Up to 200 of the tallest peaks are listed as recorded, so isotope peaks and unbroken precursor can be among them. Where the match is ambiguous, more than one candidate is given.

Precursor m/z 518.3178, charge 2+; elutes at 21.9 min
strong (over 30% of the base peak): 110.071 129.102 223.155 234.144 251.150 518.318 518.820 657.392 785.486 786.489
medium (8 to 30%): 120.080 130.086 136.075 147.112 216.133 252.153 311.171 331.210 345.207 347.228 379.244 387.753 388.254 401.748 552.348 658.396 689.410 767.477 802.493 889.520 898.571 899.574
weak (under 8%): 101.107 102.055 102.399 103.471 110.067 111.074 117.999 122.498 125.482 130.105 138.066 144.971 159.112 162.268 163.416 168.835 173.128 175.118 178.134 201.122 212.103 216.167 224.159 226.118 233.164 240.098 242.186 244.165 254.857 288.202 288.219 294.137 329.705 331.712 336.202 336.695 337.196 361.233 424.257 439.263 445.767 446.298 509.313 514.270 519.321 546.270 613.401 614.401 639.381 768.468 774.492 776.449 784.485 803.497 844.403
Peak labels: 147.112 y1, 234.144 y2, 347.228 y3, 446.298 y4, 657.392 y6, 785.486 y7, 898.571 y8, 251.150 b2, 379.244 b3, 689.410 b6, 345.207 b6 2+, 802.493 b7, 401.748 b7 2+, 889.520 b8, 129.102 y1-H2O, 130.086 y1-NH3, 216.133 y2-H2O, 639.381 y6-H2O, 767.477 y7-H2O, 768.468 y7-NH3, 361.233 b3-H2O, 336.202 b6-H2O 2+, 336.695 b6-NH3 2+, 784.485 b7-H2O, 223.155 a2, 774.492 a7, 509.313 precursor-H2O 2+, 518.318 precursor 2+, 173.128 int LS-CO, 201.122 int LS, 212.103 int PN, 242.186 int LK, 311.171 int PNV, 424.257 int PNVL, 439.263 int KPNV, 101.107 immonium K, 110.071 immonium H, 111.074 immonium H iso1, 130.105 y1-H2O iso1, 224.159 a2 iso1, 252.153 b2 iso1, 337.196 b6-NH3 2+ iso1, 518.820 precursor 2+ iso1, 519.321 precursor 2+ iso2, 658.396 y6 iso1, 786.489 y7 iso1, 803.497 b7 iso1, 899.574 y8 iso1
Best candidate: HLKPNVLSK
Est. probability: 99%
Alternatives: none close
Mods: none | Chemical formula: C47H82N14O12 | Source protein: Tetracycline regulation of excision, RteC (Fjoh_4473, A5FBE3) | Taxon: Flavobacterium johnsoniae | Residues whose order the peaks leave open: P4-N5

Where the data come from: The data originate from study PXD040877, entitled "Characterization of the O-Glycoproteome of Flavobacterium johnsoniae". The sample is from Flavobacterium johnsoniae UW101. Conditions of this sample: strain: UW101; extract: SDS-PAGE gel bands, trypsin digest. For digestion, trypsin was used. MS instrument: Orbitrap Fusion Lumos.